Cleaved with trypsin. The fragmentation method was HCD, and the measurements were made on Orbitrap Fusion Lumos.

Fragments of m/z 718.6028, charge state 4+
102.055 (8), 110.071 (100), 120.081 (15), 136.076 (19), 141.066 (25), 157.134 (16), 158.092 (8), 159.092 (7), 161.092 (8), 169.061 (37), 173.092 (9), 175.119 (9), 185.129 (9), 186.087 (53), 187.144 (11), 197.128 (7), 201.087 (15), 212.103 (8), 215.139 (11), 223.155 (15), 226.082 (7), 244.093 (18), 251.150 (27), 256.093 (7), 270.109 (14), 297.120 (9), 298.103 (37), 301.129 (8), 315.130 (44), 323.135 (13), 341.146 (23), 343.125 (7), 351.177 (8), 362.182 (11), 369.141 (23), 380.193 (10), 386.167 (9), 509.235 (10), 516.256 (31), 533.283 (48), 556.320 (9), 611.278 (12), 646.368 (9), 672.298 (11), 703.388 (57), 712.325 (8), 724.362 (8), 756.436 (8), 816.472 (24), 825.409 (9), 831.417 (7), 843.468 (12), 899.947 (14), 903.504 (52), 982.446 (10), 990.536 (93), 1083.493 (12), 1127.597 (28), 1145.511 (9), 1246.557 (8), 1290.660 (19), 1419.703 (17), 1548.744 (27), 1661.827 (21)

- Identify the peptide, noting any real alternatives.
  {"ANEALTSGSELHLEEYHSSLGLPNRF": "99%"}

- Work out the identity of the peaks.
  immonium E: 102.055
immonium H: 110.071
immonium F: 120.081
immonium Y: 136.076
AL-CO internal: 157.134
a(2): 158.092
b(2)-NH3: 169.061
EA-CO internal: 173.092
AL internal: 185.129
b(2): 186.087
LT-CO internal: 187.144
LT-H2O internal: 197.128
EA internal: 201.087
PN internal: 212.103
LT internal: 215.139
LH-CO internal: 223.155
NE-H2O internal: 226.082
NE internal: 244.093
LH internal: 251.150
b(3)-H2O: 297.120
b(3)-NH3: 298.103
YH internal: 301.129
b(3): 315.130
ELH-H2O internal: 362.182
b(4)-NH3: 369.141
ELH internal: 380.193
b(4): 386.167
HLEE internal: 509.235
y(4)-NH3: 516.256
y(4): 533.283
y(5): 646.368
y(6): 703.388
y(7): 816.472
y(14)++: 831.417
y(15)++: 899.947
y(8): 903.504
y(9): 990.536
y(10): 1127.597
y(11): 1290.660
y(12): 1419.703
y(13): 1548.744
y(14): 1661.827

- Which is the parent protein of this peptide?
  Hemocyanin subunit 2 (A0A0U1ZZD3), residues 460 to 485.

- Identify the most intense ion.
  Assignment for m/z 110.071: immonium H, i.e. the immonium ion of histidine.

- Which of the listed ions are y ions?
  y4, y5, y6, y7, y8, y9, y10, y11, y12, y13, y14 and y15.

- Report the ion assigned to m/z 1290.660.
  Ion y(11) is the peak at m/z 1290.660: the last 11 residues (YHSSLGLPNRF), charge 1+.